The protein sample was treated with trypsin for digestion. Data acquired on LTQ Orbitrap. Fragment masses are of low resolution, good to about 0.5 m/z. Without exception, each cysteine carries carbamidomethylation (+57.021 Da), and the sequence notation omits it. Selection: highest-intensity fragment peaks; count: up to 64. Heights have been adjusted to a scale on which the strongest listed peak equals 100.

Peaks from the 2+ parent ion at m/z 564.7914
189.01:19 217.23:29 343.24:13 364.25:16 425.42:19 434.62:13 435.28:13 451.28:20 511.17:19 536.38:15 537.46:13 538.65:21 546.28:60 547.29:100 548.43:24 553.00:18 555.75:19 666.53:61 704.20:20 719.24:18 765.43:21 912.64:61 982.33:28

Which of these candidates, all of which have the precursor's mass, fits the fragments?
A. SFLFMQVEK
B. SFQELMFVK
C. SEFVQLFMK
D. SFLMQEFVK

Answer: C

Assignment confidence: 0.99
Peaks accounted for: 425.42 -> y3, 538.65 -> y4, 666.53 -> y5, 765.43 -> y6, 912.64 -> y7, 217.23 -> b2, 364.25 -> b3, 189.01 -> a2, 435.28 -> a4, 555.75 -> precursor-H2O++